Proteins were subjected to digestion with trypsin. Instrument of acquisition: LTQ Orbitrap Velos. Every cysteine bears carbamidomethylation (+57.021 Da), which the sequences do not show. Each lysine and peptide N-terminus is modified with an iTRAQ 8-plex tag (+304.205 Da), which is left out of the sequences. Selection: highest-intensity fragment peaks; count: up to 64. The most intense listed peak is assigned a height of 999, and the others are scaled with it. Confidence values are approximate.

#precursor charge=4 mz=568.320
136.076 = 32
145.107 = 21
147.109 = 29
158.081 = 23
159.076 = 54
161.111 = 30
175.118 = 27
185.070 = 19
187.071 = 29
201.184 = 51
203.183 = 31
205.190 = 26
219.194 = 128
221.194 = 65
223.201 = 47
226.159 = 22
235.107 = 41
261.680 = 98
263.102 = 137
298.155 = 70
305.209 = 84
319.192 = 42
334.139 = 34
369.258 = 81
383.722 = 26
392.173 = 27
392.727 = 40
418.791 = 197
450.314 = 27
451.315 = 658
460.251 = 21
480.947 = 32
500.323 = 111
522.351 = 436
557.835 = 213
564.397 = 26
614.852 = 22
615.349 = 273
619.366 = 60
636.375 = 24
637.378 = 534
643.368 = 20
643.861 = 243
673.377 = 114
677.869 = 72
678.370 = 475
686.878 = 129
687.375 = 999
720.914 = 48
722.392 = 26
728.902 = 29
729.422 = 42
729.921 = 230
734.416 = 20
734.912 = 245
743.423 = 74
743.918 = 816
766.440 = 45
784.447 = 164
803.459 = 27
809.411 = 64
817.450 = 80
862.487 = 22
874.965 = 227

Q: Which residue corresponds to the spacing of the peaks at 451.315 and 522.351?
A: The distance between the peaks is 71.036, which fits the residue mass of alanine (A), 71.037.

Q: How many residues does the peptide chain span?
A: 12 residues long.

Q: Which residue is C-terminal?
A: Lysine [K].

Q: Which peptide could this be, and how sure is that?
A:
1) KVYDN[+0.9840]GSLFDAK: 0.98

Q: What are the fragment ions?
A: imm(Y) 136.076; DA-CO internal 159.076; DA internal 187.071; y1^2 226.159; FD-CO internal 235.107; y2^2 261.680; FD internal 263.102; cleaved tag 305.209; y3^2 319.192; FDA internal 334.139; b1^2 369.258; y4-H2O^2 383.722; y4^2 392.727; b2^2 418.791; y1 451.315; b3^2 500.323; y2 522.351; b4^2 557.835; b5^2 615.349; y3-H2O 619.366; y3 637.378; b6^2 643.861; b7-H2O^2 678.370; b7^2 687.375; b8-H2O^2 734.912; b8^2 743.918; y4-H2O 766.440; y4 784.447; b9^2 817.450; b10^2 874.965

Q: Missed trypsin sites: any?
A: 1, located after K1.